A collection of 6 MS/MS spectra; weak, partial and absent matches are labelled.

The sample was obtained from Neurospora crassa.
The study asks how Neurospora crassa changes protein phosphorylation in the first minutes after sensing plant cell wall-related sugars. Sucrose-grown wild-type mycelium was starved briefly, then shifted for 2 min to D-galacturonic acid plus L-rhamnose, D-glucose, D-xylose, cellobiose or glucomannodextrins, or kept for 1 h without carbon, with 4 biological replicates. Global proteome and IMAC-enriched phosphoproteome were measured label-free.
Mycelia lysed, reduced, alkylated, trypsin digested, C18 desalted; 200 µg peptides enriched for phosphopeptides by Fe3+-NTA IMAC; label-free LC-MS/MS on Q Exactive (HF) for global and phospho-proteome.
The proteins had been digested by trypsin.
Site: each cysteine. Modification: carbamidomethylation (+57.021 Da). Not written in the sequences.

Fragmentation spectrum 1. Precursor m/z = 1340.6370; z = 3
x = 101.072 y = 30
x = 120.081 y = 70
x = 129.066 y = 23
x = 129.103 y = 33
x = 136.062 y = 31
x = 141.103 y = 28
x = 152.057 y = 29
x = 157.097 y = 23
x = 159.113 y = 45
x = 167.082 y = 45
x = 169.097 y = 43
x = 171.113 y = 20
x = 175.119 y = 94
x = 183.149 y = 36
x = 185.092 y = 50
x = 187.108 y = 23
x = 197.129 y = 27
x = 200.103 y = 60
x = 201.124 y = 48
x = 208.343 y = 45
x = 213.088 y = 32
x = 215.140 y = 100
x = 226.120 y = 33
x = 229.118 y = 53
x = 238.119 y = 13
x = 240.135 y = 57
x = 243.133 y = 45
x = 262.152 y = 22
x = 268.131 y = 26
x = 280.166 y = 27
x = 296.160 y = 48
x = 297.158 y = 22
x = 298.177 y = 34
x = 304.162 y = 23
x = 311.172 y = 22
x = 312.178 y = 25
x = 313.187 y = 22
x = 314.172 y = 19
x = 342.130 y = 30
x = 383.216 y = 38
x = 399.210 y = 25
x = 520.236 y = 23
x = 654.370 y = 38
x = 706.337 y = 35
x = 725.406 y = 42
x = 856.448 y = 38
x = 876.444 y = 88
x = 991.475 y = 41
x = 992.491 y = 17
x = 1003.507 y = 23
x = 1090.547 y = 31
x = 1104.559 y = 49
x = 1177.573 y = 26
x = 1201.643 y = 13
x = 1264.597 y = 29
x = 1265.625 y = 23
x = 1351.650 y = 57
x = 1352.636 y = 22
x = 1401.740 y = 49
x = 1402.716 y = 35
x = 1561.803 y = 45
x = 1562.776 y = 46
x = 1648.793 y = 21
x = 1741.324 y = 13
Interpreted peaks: {"175.119": "y1+", "312.178": "y2+", "383.216": "y3+", "654.370": "y6+", "725.406": "y7+", "856.448": "y8+", "1003.507": "y9+", "1090.547": "y10+", "1177.573": "y11+", "1264.597": "y12+", "1351.650": "y13+", "1561.803": "y15+", "1648.793": "y16+", "1741.324": "y33++", "243.133": "b2+", "314.172": "b3+", "296.160": "b3-H2O+", "215.140": "a2+", "280.166": "internal SPI-H2O", "297.158": "internal AQP", "298.177": "internal SPI", "313.187": "internal IAQ", "101.072": "Imm-Q", "120.081": "Imm-F"}
Candidate: EIAQPTGDKTAAQFSVS(ph)PSTFQSPISSSSFMASALAHR (prob. 0.25); alternatively EIAQPTGDKT(ph)AAQFSVSPSTFQSPISSSSFMASALAHR (prob. 0.20); alternatively EIAQPT(ph)GDKTAAQFSVSPSTFQSPISSSSFMASALAHR (prob. 0.15); alternatively EIAQPTGDKTAAQFSVSPSTFQS(ph)PISSSSFMASALAHR (prob. 0.10)

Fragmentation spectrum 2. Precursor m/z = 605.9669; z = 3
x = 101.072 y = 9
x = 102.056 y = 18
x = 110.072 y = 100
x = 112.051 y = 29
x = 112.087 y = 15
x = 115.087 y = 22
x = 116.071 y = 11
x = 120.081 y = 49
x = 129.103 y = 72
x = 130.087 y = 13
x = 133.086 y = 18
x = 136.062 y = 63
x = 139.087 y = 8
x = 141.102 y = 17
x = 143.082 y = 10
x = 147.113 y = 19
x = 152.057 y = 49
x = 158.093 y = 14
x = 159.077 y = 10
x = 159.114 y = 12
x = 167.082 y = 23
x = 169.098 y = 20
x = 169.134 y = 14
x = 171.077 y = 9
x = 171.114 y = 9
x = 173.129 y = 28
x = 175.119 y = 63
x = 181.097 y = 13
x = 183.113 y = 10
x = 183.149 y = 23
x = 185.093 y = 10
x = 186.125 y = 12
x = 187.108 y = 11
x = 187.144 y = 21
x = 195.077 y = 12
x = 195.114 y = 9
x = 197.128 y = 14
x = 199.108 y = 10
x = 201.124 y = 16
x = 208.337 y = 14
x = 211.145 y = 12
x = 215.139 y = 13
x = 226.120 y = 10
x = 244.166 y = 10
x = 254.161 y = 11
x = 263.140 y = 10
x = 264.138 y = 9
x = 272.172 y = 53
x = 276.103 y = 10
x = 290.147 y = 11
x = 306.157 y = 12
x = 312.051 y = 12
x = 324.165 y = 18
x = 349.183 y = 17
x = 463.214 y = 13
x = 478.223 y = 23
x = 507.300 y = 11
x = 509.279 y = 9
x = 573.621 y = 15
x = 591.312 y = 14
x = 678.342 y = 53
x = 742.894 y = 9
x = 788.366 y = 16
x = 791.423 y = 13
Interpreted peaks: {"175.119": "y1+", "349.183": "y3+", "478.223": "y4+", "591.312": "y5+", "678.342": "y6+", "791.423": "y7+", "158.093": "y1-NH3+", "102.056": "Imm-E", "112.087": "Imm-R-NH3"}
Candidate: GSANVSKTS(ph)LISIESSR (prob. 0.45); alternatively GSANVS(ph)KTSLISIESSR (prob. 0.20); alternatively GSANVSKT(ph)SLISIESSR (prob. 0.15); alternatively GS(ph)ANVSKTSLISIESSR (prob. 0.10)
Species: Neurospora crassa

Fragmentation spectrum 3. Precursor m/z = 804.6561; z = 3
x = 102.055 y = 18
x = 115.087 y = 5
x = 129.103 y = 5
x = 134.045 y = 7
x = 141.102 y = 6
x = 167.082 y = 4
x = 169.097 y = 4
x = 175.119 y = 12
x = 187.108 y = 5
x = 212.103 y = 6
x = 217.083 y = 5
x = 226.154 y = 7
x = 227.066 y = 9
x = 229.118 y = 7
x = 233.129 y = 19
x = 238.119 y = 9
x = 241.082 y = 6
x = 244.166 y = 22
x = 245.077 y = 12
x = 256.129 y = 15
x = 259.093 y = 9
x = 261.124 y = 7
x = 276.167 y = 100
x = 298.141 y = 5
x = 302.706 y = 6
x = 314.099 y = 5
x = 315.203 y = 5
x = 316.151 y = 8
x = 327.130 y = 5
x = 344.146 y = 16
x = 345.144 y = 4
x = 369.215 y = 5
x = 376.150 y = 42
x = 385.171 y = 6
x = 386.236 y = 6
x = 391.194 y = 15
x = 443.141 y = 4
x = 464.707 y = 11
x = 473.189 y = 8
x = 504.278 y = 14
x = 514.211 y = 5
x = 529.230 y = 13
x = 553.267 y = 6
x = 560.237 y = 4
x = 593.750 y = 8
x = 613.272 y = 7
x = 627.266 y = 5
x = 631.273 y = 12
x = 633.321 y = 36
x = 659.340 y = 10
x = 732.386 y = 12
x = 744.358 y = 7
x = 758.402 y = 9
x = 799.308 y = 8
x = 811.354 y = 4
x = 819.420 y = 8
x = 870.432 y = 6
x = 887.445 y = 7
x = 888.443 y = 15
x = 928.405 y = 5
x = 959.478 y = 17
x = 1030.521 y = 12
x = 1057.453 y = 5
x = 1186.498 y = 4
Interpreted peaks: {"175.119": "y1+", "276.167": "y2+", "391.194": "y3+", "504.278": "y4+", "633.321": "y5+", "732.386": "y6+", "819.420": "y7+", "1057.453": "y9+", "529.230": "y9++", "261.124": "b2+", "376.150": "b3+", "560.237": "b5+", "631.273": "b6+", "744.358": "b7+", "888.443": "y8-H3PO4+", "959.478": "y9-H3PO4+", "1030.521": "y10-H3PO4+", "928.405": "b9-H3PO4+", "1186.498": "b11-H3PO4+", "233.129": "a2+", "169.097": "internal SV-H2O", "187.108": "internal SV", "217.083": "internal DT", "227.066": "internal DE-H2O", "229.118": "internal VE", "238.119": "internal PSA-H2O", "241.082": "internal EE-H2O", "245.077": "internal DE", "256.129": "internal PSA", "259.093": "internal EE", "298.141": "internal SVE-H2O", "316.151": "internal SVE", "369.215": "internal PSAL", "102.055": "Imm-E"}
Candidate: PYDPSALS(ph)DEEAAS(ph)SVELDTR (prob. 0.95)
Mods: phosphorylation on S8 and phosphorylation on S14
Theoretical neutral mass: 2410.9455 Da
Precursor error: +0.4 ppm
Species: Neurospora crassa

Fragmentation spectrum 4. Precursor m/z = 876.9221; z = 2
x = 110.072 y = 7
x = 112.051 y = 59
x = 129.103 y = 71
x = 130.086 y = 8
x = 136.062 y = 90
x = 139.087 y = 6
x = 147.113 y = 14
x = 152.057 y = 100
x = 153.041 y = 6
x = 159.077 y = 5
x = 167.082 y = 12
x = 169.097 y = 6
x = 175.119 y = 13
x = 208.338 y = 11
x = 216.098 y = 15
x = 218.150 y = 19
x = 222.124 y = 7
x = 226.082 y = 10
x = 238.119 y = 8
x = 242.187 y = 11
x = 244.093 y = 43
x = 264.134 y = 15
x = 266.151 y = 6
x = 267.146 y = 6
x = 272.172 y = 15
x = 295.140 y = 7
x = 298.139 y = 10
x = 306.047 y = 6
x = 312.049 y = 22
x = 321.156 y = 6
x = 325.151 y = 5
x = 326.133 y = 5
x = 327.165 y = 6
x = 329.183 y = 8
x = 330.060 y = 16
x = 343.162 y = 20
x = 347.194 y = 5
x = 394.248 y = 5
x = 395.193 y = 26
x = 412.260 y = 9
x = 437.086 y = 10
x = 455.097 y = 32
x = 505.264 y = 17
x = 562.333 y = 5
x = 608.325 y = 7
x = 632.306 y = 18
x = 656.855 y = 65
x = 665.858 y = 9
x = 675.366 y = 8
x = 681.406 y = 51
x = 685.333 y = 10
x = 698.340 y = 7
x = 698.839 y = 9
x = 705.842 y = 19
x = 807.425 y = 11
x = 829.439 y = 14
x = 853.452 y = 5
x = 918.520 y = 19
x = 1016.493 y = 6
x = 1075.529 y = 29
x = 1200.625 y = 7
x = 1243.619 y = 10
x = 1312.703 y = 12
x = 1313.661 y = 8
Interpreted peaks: {"147.113": "y1+", "218.150": "y2+", "347.194": "y3+", "505.264": "y5+", "675.366": "y7+", "1075.529": "y11+", "1243.619": "y13+", "242.187": "b2+", "129.103": "y1-H2O+", "130.086": "y1-NH3+", "329.183": "y3-H2O+", "412.260": "b4-H3PO4+"}
Candidate: LKTS(ph)PAPTSDAVSAEAK (prob. 0.65); alternatively LKT(ph)SPAPTSDAVSAEAK (prob. 0.25); alternatively NEVPPAEPAS(ph)PPSKPR (prob. 0.05)
Species: Neurospora crassa

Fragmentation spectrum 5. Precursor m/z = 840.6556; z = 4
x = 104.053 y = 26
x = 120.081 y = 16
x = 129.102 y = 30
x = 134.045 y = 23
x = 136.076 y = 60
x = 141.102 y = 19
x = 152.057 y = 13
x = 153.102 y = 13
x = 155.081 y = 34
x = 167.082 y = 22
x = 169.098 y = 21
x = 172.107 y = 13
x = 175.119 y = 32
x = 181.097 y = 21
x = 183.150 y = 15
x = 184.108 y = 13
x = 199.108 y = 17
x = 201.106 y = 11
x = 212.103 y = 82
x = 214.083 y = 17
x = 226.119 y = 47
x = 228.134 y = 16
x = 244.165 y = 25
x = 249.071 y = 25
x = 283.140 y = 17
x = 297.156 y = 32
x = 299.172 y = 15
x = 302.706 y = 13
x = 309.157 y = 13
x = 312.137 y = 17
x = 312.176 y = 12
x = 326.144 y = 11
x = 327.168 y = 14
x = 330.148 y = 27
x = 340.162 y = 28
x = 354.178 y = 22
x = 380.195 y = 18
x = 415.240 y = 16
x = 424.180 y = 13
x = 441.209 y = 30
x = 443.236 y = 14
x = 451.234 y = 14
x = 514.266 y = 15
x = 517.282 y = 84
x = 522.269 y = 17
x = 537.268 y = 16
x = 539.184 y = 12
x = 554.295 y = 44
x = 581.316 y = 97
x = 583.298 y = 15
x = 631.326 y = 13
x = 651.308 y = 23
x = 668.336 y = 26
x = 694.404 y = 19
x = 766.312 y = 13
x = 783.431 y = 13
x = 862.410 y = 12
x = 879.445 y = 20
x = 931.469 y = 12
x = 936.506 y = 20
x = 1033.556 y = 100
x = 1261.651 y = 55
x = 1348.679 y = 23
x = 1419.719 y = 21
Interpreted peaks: {"175.119": "y1+", "312.176": "y2+", "581.316": "y5+", "694.404": "y6+", "936.506": "y9+", "1033.556": "y10+", "517.282": "y10++", "1261.651": "y12+", "631.326": "y12++", "1348.679": "y13+", "1419.719": "y14+", "931.469": "y18++", "539.184": "b5+", "766.312": "b7+", "214.083": "b3-H3PO4+", "327.168": "b4-H3PO4+", "441.209": "b5-H3PO4+", "554.295": "b6-H3PO4+", "668.336": "b7-H3PO4+", "879.445": "b9-H3PO4+", "141.102": "internal PA-CO", "155.081": "internal GP", "169.098": "internal PA", "181.097": "internal PT-H2O", "184.108": "internal NP-CO", "199.108": "internal PT", "212.103": "internal NP", "226.119": "internal PAG", "228.134": "internal LN", "283.140": "internal NPA", "297.156": "internal PGAA", "299.172": "internal GQL", "309.157": "internal PNP", "312.137": "internal PTM-H2O", "326.144": "internal NPN", "330.148": "internal PTM", "340.162": "internal NPAG", "380.195": "internal PNPA", "443.236": "internal PTMI", "514.266": "internal PTMIA", "104.053": "Imm-M"}
Candidate: SGS(ph)LNINPNPAGPGAAPTMIASPMPGGQLPATHR (prob. 0.55); alternatively S(ph)GSLNINPNPAGPGAAPTMIASPMPGGQLPATHR (prob. 0.35)
Species: Neurospora crassa

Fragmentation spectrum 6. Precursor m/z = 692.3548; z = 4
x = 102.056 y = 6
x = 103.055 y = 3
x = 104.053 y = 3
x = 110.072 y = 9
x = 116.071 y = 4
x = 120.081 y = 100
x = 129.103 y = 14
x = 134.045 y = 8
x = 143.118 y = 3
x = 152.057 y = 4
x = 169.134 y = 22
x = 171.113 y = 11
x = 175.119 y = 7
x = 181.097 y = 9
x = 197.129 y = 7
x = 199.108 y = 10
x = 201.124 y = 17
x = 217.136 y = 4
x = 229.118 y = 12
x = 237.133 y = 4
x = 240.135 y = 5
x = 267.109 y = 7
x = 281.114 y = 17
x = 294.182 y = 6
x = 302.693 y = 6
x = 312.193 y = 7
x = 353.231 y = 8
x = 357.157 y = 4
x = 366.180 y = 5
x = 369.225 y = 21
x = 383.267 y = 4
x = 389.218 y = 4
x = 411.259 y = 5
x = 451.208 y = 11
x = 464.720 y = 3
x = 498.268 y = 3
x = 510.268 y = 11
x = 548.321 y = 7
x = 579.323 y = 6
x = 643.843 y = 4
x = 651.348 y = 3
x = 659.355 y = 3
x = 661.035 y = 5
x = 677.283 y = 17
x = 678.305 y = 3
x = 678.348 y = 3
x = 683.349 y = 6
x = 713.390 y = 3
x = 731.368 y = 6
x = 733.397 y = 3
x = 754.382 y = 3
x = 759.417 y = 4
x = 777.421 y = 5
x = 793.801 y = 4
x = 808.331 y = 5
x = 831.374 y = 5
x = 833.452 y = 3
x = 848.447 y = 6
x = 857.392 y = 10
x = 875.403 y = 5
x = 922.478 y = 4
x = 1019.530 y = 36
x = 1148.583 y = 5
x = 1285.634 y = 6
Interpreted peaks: {"175.119": "y1+", "369.225": "y3+", "498.268": "y4+", "683.349": "y6+", "754.382": "y7+", "922.478": "y9+", "1019.530": "y10+", "510.268": "y10++", "1148.583": "y11+", "1285.634": "y12+", "848.447": "y16++", "451.208": "b3+", "875.403": "b7+", "353.231": "b3-H3PO4+", "579.323": "b5-H3PO4+", "777.421": "b7-H3PO4+", "857.392": "b7-H2O+", "389.218": "b7-H3PO4++", "240.135": "internal PAA", "294.182": "internal PVP", "312.193": "internal PTL", "366.180": "internal VHE", "411.259": "internal VPTL", "548.321": "internal PTLVH", "102.056": "Imm-E", "110.072": "Imm-H"}
Candidate: IRT(ph)PEPTPVPTLVHEPPAAGQEPPR (prob. 0.98)
Mods: phosphorylation on T3
Theoretical neutral mass: 2765.3902 Da
Precursor error: -0.0 ppm
Species: Neurospora crassa